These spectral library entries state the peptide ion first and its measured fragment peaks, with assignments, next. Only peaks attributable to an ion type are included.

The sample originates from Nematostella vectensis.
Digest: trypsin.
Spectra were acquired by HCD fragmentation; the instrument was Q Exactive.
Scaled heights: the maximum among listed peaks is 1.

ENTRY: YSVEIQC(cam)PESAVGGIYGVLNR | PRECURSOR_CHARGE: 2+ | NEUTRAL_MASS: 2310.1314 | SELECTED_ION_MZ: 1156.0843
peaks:
1431.767 <1.00> = y14
1591.791 <0.47> = y15
948.532 <0.45> = y9
479.215 <0.43> = b4
1719.859 <0.27> = y16
721.405 <0.24> = y6
402.247 <0.23> = y3
332.163 <0.21> = b3-18
558.338 <0.21> = y5
229.119 <0.18> = internal-VE
1047.606 <0.17> = y10
175.119 <0.16> = y1
316.154 <0.15> = internal-SVE
1205.671 <0.14> = y12
289.164 <0.13> = y2
592.300 <0.12> = b5
242.151 <0.12> = internal-IQ
353.182 <0.11> = internal-EIQ-18
371.194 <0.11> = internal-EIQ
1118.632 <0.11> = y11
574.290 <0.10> = b5-18
891.501 <0.10> = y8
880.391 <0.10> = b7
1702.850 <0.09> = y16-17
429.233 <0.09> = internal-SVEI
1832.960 <0.09> = y17
251.103 <0.08> = b2
564.304 <0.08> = a5
350.172 <0.08> = b3
233.094 <0.08> = b2-18
461.198 <0.07> = b4-18
289.097 <0.05> = internal-QC(cam)
720.359 <0.04> = b6
217.082 <0.04> = internal-ES
451.221 <0.04> = a4
228.136 <0.04> = internal-LN
187.108 <0.04> = internal-SV
243.135 <0.04> = internal-EI
402.184 <0.04> = internal-IQC(cam)
702.350 <0.04> = b6-18
796.399 <0.04> = y15^2
201.124 <0.03> = internal-VE-28
342.203 <0.03> = internal-VEI
314.135 <0.03> = internal-PES
227.103 <0.03> = internal-PE
END
Match confidence: 99%

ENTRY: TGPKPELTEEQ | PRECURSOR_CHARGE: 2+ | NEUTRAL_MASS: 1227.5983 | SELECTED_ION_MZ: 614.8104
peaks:
147.077 <1.00> = y1
130.050 <0.57> = y1-17
258.109 <0.49> = y2-18
102.056 <0.43> = imm. E
953.497 <0.34> = b9
86.097 <0.33> = imm. L/I
226.156 <0.26> = internal-PK
723.408 <0.25> = b7
824.455 <0.24> = b8
1082.541 <0.19> = b10
259.092 <0.11> = y2-17
276.120 <0.11> = y2
101.071 <0.11> = imm. Q
806.440 <0.09> = b8-18
213.087 <0.09> = internal-TE-18
231.099 <0.09> = internal-TE
610.320 <0.08> = b6
403.726 <0.07> = b8-18^2
129.067 <0.05> = y1-18
935.480 <0.05> = b9-18
215.139 <0.04> = internal-LT
1054.542 <0.04> = a10
227.104 <0.04> = internal-PE
159.077 <0.04> = b2
283.178 <0.03> = internal-GPK
131.082 <0.03> = a2
699.321 <0.03> = internal-PELTEE
570.282 <0.03> = internal-PELTE
END
Match confidence: 99%

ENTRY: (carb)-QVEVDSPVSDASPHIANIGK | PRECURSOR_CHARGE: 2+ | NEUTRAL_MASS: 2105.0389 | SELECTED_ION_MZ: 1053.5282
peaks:
172.072 <1.00> = b1
400.184 <0.84> = b3
1405.743 <0.65> = y14
502.299 <0.45> = y5
271.141 <0.38> = b2
849.500 <0.38> = y8
204.135 <0.34> = y2
499.249 <0.31> = b4
1492.776 <0.30> = y15
703.377 <0.17> = y14^2
1607.810 <0.16> = y16
383.155 <0.14> = b3-17
1045.000 <0.12> = p-17^2
1209.638 <0.12> = y12
936.519 <0.12> = y9
299.174 <0.09> = internal-IAN
END
Match confidence: 90%

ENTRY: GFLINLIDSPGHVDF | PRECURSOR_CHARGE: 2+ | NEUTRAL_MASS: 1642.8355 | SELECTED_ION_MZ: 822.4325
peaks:
318.182 <1.00> = b3
120.081 <0.85> = imm. F
205.098 <0.60> = b2
671.318 <0.59> = y6
1213.589 <0.42> = y11
758.348 <0.39> = y7
986.464 <0.37> = y9
873.373 <0.34> = y8
177.103 <0.27> = a2
528.286 <0.25> = b5-17
341.220 <0.25> = internal-LIN
228.134 <0.23> = internal-IN
1099.547 <0.19> = y10
1326.676 <0.15> = y12
641.367 <0.15> = b6-17
201.124 <0.12> = internal-ID-28
517.243 <0.12> = y4
658.396 <0.12> = b6
200.141 <0.11> = internal-IN-28
431.266 <0.10> = b4
574.268 <0.08> = y5
391.209 <0.08> = internal-PGHV
229.119 <0.06> = internal-ID
END
Match confidence: 99%

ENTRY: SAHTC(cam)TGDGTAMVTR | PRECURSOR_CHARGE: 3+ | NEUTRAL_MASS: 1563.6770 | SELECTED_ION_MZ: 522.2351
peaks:
506.277 <1.00> = y4
577.314 <0.77> = y5
375.236 <0.71> = y3
175.119 <0.41> = y1
110.072 <0.29> = imm. H
276.166 <0.23> = y2
131.082 <0.17> = a2
296.135 <0.13> = b3
830.313 <0.08> = b8
887.330 <0.08> = b9
970.370 <0.08> = b10-18
231.116 <0.07> = internal-MV
259.141 <0.07> = y2-17
203.084 <0.07> = internal-AM
397.184 <0.07> = b4
557.217 <0.06> = b5
359.191 <0.06> = y7-18^2
159.077 <0.06> = b2
173.055 <0.05> = internal-GD
715.282 <0.05> = b7
158.093 <0.05> = y1-17
832.399 <0.05> = y8-18
175.091 <0.05> = internal-AM-28
539.200 <0.05> = b5-18
485.689 <0.05> = b10-18^2
145.097 <0.04> = internal-TA-28
678.367 <0.04> = y6
239.113 <0.04> = internal-HT
133.044 <0.04> = imm. C(cam)
155.082 <0.04> = internal-TA-18
253.642 <0.03> = y4^2
173.092 <0.03> = internal-TA
END
Match confidence: 99%